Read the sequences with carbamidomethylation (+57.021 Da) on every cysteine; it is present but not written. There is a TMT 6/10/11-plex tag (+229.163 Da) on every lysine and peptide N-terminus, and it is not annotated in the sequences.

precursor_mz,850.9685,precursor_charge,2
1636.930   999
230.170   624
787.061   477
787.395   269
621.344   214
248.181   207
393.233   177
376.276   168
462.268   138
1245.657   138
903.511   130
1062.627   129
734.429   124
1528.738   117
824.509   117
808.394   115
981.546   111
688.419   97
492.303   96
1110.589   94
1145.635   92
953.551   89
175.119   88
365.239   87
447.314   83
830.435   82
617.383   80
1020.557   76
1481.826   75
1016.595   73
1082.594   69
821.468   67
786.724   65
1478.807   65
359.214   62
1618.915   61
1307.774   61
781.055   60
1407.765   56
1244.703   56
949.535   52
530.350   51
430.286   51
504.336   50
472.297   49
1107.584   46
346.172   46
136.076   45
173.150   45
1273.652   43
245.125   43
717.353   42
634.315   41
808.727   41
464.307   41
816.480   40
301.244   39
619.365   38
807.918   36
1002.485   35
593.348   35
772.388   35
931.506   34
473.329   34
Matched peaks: 136.076 is imm Y, 230.170 is tag ion, 365.239 is a1, 376.276 is y1, 393.233 is b1, 430.286 is y2-17, 447.314 is y2, 464.307 is a2, 492.303 is b2, 530.350 is y3-64, 593.348 is a3, 617.383 is y4-64, 621.344 is b3, 688.419 is y5-64, 734.429 is b4, 816.480 is y6-64, 821.468 is b5, 903.511 is y7-64, 931.506 is b6-18, 1016.595 is y8-64, 1020.557 is b7, 1107.584 is b8, 1145.635 is y9-64, 1244.703 is y10-64
Leading candidate: YVELSQASM[+15.9949]AK, secure
Mods: oxidation on M9; Molecular formula: C69[13C]8H127N15[15N]2O23S; Explained intensity: 37%; Bond coverage: 9 of 10; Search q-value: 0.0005; Organism: Staphylococcus aureus; Measured neutral mass: 1699.922 Da; Residues whose order the peaks leave open: Q6-A7

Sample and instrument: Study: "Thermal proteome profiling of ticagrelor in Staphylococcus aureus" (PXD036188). Sample from Staphylococcus aureus. Cleaved with trypsin. The instrument used was Q Exactive.